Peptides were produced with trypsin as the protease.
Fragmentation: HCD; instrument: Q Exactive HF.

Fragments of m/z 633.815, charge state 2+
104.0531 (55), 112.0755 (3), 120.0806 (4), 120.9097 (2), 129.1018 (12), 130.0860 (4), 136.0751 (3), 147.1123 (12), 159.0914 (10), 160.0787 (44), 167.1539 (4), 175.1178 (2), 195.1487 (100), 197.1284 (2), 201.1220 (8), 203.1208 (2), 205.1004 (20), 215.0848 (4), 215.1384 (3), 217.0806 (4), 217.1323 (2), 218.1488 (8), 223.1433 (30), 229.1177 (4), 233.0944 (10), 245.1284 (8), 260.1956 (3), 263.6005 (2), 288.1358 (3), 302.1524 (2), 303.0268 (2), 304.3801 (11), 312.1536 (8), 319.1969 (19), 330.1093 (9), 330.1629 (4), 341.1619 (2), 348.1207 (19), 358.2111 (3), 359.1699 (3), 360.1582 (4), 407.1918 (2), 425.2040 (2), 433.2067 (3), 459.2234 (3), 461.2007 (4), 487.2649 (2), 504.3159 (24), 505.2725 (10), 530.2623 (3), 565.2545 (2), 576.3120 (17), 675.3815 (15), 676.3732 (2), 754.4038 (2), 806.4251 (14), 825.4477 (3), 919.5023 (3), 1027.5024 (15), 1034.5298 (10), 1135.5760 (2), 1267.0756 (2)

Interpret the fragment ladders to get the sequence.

In neutral form, the 2+ precursor at m/z 633.815 has a mass of 1265.615 Da.

y series (read from the C-terminus; start 19.018, water plus a proton):
y1 147.1123: +128.0945 = K
y2 218.1488: +71.0365 = A
y3 319.1969: +101.0481 = T
y4 505.2725: +186.0756 = W
y5 576.3120: +71.0395 = A
y6 675.3815: +99.0695 = V
y7 806.4251: +131.0436 = M
y8 919.5023: +113.0772 = L/I
y9 1034.5298: +115.0275 = D
y10 1135.5760: +101.0462 = T
From: last y ion; to: whole peptide (MH+); difference: 131.05 = M

b series read N-terminus first; origin at a proton (1.007):
b2 233.0944: +232.0871 = a gap that could be M + T
b3 348.1207: +115.0263 = D
b4 461.2007: +113.0800 = L/I

Result: MTDLMVAWTAK, 1265.615 Da (calculated). Caveat: nothing in these steps tells L from I.

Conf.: near certain
Annotation: 104.05 [Imm-M] | 205.10 [a2] | 348.12 [b3] | 319.20 [y3] | 576.31 [y5] | 675.38 [y6] | 806.43 [y7] | 147.11 [y1] | 129.10 [y1-H2O] | 505.27 [y4] | 233.09 [b2] | 159.09 [Imm-W] | 1034.53 [y9] | 330.11 [b3-H2O] | 218.15 [y2] | 245.13 [LM internal] | 201.12 [y2-NH3] | 312.15 [TDL-H2O internal] | 215.08 [b2-H2O] | 330.16 [TDL internal] | 130.09 [y1-NH3] | 360.16 [DLM internal] | 217.08 [TD internal] | 229.12 [DL internal] | 461.20 [b4] | 433.21 [a4] | 919.50 [y8] | 359.17 [AWT internal] | 459.22 [DLMV internal] | 1135.58 [y10] | 341.16 [AWT-H2O internal] | 487.26 [y4-H2O] | 302.15 [MVA internal]